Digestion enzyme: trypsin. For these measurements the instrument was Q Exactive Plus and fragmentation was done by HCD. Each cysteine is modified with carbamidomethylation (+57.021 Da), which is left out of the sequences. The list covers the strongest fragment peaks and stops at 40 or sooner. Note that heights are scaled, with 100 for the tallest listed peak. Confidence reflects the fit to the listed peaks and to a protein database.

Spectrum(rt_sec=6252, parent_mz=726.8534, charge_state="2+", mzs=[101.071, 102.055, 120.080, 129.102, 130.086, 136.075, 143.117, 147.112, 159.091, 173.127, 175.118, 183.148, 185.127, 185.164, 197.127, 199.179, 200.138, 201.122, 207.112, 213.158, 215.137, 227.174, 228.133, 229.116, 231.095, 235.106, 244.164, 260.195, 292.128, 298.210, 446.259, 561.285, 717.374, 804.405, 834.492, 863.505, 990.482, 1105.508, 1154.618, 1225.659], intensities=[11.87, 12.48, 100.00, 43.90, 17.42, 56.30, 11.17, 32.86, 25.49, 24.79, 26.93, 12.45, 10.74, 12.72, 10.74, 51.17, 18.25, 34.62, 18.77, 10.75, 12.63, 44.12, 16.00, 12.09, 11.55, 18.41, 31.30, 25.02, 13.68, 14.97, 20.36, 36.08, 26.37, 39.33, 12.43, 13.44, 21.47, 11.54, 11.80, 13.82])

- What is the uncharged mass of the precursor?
  From (m/z − 1.00728) × 2 we get 1451.692 Da.

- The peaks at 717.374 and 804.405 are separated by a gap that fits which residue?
  Taking the difference yields 87.031, in agreement with serine (S), residue mass 87.032.

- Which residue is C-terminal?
  Lysine, written K.

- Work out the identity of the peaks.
  147.11 is y1 +K, 260.20 is y2 +L, 446.26 is y4 +AN[Deamidated], 561.29 is y5 +D, 717.37 is y7 +GV, 804.41 is y8 +S, 990.48 is y9 +W, 1105.51 is y10 +D, 201.12 is b2 +LS, 129.10 is y1-H2O, 130.09 is y1-NH3, 173.13 is a2, 207.11 is internal SF-CO, 229.12 is internal N[Deamidated]L, 235.11 is internal SF, 120.08 is imm(F), 159.09 is imm(W)

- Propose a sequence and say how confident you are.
  LSFDWSGVDAN[Deamidated]LK
Confidence: 98%

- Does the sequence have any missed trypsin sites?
  There are none.

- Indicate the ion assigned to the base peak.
  Assignment for m/z 120.080: imm(F), i.e. the immonium ion of phenylalanine.

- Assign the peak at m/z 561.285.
  mz=561.285; ion=y5; description=the last 5 residues (DANLK), charge 1+